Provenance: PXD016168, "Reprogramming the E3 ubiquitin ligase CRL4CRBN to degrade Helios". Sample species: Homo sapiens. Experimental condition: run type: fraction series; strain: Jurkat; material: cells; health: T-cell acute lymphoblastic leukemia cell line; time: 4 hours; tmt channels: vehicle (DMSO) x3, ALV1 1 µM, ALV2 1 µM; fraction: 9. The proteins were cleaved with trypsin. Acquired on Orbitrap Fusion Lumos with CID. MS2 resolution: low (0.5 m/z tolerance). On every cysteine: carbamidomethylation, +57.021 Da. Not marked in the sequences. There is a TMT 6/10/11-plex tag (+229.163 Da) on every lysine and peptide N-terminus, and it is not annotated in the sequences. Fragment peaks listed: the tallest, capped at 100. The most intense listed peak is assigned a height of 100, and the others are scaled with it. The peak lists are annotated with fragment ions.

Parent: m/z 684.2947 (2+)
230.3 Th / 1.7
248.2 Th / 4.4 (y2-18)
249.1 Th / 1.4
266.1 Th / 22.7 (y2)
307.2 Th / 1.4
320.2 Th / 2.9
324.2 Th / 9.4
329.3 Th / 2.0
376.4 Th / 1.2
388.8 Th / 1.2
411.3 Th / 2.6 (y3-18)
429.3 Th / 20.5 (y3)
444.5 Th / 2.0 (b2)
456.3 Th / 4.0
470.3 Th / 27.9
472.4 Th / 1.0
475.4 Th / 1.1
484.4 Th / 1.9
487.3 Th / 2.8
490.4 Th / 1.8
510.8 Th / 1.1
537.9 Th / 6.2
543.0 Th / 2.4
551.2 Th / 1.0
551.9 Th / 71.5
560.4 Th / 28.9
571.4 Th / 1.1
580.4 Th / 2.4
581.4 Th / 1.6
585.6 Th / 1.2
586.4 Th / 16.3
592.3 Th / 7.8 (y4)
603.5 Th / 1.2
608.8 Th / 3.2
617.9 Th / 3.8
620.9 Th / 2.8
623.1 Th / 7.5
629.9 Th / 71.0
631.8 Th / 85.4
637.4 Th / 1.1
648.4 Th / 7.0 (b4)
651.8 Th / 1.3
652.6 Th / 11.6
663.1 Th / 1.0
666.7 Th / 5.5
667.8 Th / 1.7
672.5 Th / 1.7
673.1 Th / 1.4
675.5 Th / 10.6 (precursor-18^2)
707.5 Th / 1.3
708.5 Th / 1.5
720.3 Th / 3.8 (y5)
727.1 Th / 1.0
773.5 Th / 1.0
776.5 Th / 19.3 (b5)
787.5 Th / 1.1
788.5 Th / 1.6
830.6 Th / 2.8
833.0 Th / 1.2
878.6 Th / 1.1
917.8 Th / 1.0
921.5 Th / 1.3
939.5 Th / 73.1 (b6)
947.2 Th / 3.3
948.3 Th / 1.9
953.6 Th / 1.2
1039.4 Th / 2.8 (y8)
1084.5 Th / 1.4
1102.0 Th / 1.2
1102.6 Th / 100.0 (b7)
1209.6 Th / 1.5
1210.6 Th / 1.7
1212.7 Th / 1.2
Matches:
1. VDGM[Oxidation]QYYCS	secure
Formula: C55[13C]4H87N12[15N]O20S2
Mass error: +0.9 ppm
Share of listed intensity explained: 39%
Bonds covered: 6 of 8
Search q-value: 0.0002
From protein: Putative E3 ubiquitin-protein ligase UBR7 (UBR7, Q8N806)
Species: Homo sapiens
Observed mass: 1366.575 Da
Residues the ladder does not order: G3-M4, C8-S9